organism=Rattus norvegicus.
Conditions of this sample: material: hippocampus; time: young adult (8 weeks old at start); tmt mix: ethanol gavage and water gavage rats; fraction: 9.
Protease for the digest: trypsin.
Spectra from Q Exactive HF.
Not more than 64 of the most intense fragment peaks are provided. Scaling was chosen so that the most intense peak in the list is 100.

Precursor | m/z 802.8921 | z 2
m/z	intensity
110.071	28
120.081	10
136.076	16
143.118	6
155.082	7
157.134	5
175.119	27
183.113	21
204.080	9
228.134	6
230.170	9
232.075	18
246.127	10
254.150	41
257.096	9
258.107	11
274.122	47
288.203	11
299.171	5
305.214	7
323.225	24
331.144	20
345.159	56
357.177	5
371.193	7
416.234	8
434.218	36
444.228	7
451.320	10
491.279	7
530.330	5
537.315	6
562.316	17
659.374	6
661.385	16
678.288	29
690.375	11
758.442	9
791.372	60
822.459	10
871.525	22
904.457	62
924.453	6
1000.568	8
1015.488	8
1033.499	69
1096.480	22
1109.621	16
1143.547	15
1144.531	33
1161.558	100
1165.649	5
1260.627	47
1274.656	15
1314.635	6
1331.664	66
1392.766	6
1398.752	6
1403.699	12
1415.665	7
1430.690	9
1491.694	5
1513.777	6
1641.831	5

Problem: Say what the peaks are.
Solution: y(1) = 175.119, int. C[Carbamidomethyl]A-CO = 204.080, int. VQ = 228.134, int. C[Carbamidomethyl]A = 232.075, a(2) = 246.127, int. QE = 258.107, b(2) = 274.122, int. AVQ = 299.171, int. C[Carbamidomethyl]AV = 331.144, b(3) = 345.159, int. VQE = 357.177, int. QEI = 371.193, a(4) = 416.234, y(3) = 434.218, b(4) = 444.228, y(5) = 678.288, y(6) = 791.372, y(7) = 904.457, y(8)-H2O = 1015.488, y(8) = 1033.499, y(9)-H2O = 1143.547, y(9)-NH3 = 1144.531, y(9) = 1161.558, y(10) = 1260.627, y(11)-NH3 = 1314.635, y(11) = 1331.664, y(12) = 1491.694

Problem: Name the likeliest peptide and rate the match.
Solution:
- IC[Carbamidomethyl]AVQEIIEDC[Carbamidomethyl]VR (confidence 99%)